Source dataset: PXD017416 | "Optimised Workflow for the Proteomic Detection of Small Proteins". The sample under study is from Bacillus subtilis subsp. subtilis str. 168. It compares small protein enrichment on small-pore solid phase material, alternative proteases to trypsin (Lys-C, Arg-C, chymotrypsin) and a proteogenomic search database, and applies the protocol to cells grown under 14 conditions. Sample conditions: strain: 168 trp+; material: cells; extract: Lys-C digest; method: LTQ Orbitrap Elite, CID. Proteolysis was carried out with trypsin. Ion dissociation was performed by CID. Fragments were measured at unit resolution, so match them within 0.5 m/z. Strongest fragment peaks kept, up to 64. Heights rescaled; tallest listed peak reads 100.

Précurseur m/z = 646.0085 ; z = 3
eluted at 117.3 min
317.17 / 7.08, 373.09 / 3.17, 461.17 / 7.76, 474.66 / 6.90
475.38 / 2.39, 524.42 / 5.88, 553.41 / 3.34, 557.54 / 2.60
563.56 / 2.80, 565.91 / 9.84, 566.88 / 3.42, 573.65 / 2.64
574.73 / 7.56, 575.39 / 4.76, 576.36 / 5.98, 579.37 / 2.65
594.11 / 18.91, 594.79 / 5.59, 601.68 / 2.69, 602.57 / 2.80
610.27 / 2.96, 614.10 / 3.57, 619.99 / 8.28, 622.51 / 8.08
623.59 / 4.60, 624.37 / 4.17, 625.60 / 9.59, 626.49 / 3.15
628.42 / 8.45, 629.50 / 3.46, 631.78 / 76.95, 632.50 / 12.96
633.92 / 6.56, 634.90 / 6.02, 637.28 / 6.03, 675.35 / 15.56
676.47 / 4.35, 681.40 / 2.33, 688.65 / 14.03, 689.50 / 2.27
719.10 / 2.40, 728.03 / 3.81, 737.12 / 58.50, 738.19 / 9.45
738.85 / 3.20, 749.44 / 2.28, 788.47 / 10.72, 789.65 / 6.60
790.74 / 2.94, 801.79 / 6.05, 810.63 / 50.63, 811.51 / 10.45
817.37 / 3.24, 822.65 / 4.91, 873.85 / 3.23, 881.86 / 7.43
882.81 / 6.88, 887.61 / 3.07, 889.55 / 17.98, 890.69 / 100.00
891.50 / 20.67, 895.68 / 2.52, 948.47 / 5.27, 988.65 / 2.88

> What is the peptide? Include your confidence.
[Carbamyl]-IC[Carbamidomethyl]FPHLHVTIVDSLNK
Match confidence: good, 85%
Lower-ranked matches: none close

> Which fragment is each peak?
317.17 -> b2, 524.42 -> b8(2+), 565.91 -> b9-H2O(2+), 576.36 -> y5, 594.11 -> y15(3+), 619.99 -> y11(2+), 622.51 -> b10-H2O(2+), 631.78 -> b10(2+), 675.35 -> y6, 676.47 -> y6 isotope, 688.65 -> y12(2+), 737.12 -> y13(2+), 788.47 -> y7, 789.65 -> y7 isotope, 810.63 -> y14(2+), 889.55 -> y8, 890.69 -> y15(2+), 948.47 -> b7, 988.65 -> y9